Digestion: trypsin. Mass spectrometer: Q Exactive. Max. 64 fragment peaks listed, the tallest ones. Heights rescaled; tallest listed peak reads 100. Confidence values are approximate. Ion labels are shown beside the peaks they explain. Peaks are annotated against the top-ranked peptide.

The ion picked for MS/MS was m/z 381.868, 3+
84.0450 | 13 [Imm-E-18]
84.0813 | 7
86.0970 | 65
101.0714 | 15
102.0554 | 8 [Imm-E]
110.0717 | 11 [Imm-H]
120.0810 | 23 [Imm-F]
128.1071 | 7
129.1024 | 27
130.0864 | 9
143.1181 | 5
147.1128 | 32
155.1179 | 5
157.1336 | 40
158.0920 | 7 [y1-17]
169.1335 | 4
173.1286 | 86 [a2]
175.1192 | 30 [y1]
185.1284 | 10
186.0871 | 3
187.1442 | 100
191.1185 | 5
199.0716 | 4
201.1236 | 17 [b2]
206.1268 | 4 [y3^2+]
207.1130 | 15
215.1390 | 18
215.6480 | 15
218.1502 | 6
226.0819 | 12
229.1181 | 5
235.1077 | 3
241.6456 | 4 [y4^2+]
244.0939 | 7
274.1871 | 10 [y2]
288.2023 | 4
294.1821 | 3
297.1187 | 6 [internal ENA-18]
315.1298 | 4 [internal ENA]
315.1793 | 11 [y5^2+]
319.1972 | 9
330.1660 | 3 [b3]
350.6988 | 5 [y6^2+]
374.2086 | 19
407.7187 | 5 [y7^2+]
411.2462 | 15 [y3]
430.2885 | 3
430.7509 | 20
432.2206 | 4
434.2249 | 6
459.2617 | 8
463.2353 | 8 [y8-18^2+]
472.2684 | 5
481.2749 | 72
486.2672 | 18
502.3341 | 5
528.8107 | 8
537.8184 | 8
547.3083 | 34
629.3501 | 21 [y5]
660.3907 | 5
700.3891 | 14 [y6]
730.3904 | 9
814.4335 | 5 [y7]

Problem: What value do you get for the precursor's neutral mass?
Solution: 1142.582 Da, i.e. (m/z − 1.00728) × 3.

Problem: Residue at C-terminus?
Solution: Arginine, i.e. R.

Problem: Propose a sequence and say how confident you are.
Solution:
* TVENAFAHVR (confident)
Likely co-fragmented peptide: TLLDTAK, 2+, precursor 381.22. Ions: y1 147.1128, b2 215.1390, y2 218.1502, y3 319.1972, y4 434.2249, y5 547.3083, y6 660.3907